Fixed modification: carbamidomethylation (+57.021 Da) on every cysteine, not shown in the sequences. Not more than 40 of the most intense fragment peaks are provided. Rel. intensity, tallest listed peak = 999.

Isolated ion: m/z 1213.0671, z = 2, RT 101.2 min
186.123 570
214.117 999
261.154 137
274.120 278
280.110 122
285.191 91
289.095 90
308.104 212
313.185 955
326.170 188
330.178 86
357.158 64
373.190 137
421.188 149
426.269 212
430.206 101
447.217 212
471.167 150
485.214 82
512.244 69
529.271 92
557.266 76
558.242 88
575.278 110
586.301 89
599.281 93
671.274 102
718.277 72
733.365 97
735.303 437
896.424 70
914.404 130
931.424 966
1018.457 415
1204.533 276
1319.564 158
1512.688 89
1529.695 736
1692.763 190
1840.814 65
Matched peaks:
- 261.154: y2
- 447.217: y4
- 575.278: y5
- 735.303: y6
- 931.424: y8
- 1018.457: y9
- 1204.533: y10
- 1319.564: y11
- 1529.695: y13
- 1692.763: y14
- 214.117: b2
- 313.185: b3
- 426.269: b4
- 586.301: b5
- 733.365: b6
- 896.424: b7
- 557.266: y5-H2O
- 718.277: y6-NH3
- 914.404: y8-NH3
- 186.123: a2
- 285.191: a3
- 274.120: int LC
- 280.110: int CF-CO
- 289.095: int CQ
- 308.104: int CF
- 326.170: int PLD
- 357.158: int PVC
- 373.190: int VLC
- 421.188: int LCF
- 471.167: int CFY
- 485.214: int PVCQ
- 512.244: int PLDW
- 599.281: int PLDWS
- 671.274: int PVCQGE
Leading candidate: NVVLCFYPLDWSPVCQGENK
Match probability: 0.99
Elemental formula: C109H161N27O32S2 | Matched intensity: 94% | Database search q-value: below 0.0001 | Source protein: Peroxiredoxin (bcp2, A0A0K2GIB3) | Neutral mass: 2424.120 Da | Residues whose order the peaks leave open: N1-V2, P8-L9, P13-V14, G17-E18, N19-K20

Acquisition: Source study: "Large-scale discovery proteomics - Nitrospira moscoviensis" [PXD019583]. The biological source of the sample is Nitrospira moscoviensis. Conditions of this sample: run type: fraction series; strain: M-1; genome: NZ_CP011801.1; material: cells; medium: NOB mineral salts medium with nitrite; setting: membrane bioreactor, steady state; extract: soluble protein fraction, high pH reversed-phase fractionated; fraction: high pH fraction 6. The protein sample was treated with trypsin for digestion. Spectra were acquired on Q Exactive.